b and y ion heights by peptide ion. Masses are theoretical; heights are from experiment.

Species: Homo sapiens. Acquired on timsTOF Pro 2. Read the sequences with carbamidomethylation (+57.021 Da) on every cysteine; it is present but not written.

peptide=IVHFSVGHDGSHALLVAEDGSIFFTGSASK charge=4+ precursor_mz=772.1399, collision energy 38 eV
213.160:21 = b2
234.145:38 = y2
349.179:46 = y7++
350.219:36 = b3
392.214:43 = y4
422.714:31 = y8++
449.235:100 = y5
497.287:31 = b4
525.262:23 = b10++
550.283:61 = y6
551.282:24 = y11++
568.778:23 = b11++
584.319:24 = b5
637.307:48 = b12++
672.826:48 = b13++
673.317:26 = y13++
683.388:33 = b6
697.352:81 = y7
729.368:9 = b14++
740.409:25 = b7
785.910:44 = b15++
835.444:38 = b16++
844.420:97 = y8
870.963:63 = b17++
871.454:26 = y17++
877.468:9 = b8
935.484:29 = b18++
957.504:31 = y9
992.495:26 = b9
992.997:20 = b19++
1021.508:21 = b20++
1044.536:16 = y10
1065.024:21 = b21++
1101.557:10 = y11
1121.566:20 = b22++
1216.584:21 = y12
1344.644:17 = b13

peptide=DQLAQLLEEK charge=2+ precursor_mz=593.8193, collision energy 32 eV
244.093:100 = b2
276.155:40 = y2
357.177:10 = b3
405.198:31 = y3
428.214:27 = b4
518.282:46 = y4
556.273:19 = b5
631.366:31 = y5
759.425:21 = y6
782.441:9 = b7
830.462:57 = y7
943.546:25 = y8

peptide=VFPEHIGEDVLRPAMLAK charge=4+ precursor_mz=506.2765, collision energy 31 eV
218.150:60 = y2
247.144:37 = b2
331.234:66 = y3
462.274:14 = y4
499.813:64 = y9++
630.364:16 = y6
650.358:100 = y12++
706.900:61 = y13++
723.382:67 = b6
775.430:80 = y14++
780.404:36 = b7
786.465:34 = y7
839.951:43 = y15++
899.549:29 = y8
1412.793:33 = y13